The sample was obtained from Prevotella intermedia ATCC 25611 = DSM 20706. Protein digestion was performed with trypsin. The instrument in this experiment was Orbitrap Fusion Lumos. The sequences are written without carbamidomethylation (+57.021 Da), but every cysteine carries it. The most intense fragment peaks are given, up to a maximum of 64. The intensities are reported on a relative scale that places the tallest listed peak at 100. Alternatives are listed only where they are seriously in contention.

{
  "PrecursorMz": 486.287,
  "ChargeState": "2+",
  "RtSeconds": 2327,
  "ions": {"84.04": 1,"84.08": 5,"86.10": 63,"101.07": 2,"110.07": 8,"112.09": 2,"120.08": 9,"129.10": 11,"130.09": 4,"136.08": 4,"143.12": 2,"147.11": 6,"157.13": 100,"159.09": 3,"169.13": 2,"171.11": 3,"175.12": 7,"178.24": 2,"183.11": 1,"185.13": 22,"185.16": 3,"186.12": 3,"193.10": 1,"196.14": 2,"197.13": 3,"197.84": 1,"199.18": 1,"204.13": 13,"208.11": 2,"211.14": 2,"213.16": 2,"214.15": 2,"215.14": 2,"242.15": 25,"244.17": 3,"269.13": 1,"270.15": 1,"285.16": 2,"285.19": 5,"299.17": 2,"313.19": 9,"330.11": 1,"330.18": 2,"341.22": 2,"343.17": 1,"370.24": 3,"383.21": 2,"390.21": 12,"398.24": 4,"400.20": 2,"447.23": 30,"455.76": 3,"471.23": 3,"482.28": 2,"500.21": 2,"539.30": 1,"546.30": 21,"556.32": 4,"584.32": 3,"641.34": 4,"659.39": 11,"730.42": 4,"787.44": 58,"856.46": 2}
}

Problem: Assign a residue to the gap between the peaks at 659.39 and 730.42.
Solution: Gap 71.03: alanine (A), residue mass 71.04.

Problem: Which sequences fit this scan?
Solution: AIGAIVGWGK - firm, 99%

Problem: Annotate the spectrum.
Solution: 157.13 (a2) | 86.10 (imm. L/I) | 787.44 (y8) | 447.23 (y4) | 242.15 (b3) | 185.13 (b2) | 546.30 (y5) | 204.13 (y2) | 390.21 (y3) | 659.39 (y6) | 129.10 (y1-H2O) | 313.19 (b4) | 147.11 (y1) | 84.08 (imm. K-NH3) | 285.19 (a4) | 730.42 (y7) | 130.09 (y1-NH3) | 159.09 (imm. W) | 171.11 (internal IG) | 185.16 (internal IV-CO) | 186.12 (y2-H2O) | 341.22 (internal GAIV) | 213.16 (internal IV) | 214.15 (a3) | 400.20 (internal VGWG) | 143.12 (internal IG-CO) | 343.17 (internal VGW)

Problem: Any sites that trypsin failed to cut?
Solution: Count: 0.

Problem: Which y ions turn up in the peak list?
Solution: y1, y2, y3, y4, y5, y6, y7 and y8.

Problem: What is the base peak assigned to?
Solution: Assignment for m/z 157.13: a2, i.e. the first 2 residues (AI), charge 1+, minus CO.

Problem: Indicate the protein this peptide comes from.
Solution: Outer membrane protein beta-barrel domain-containing protein (CTI16_07060, A0A2G8I5Q7), residues 58 to 67; the same sequence is also encoded elsewhere (other genes: 3).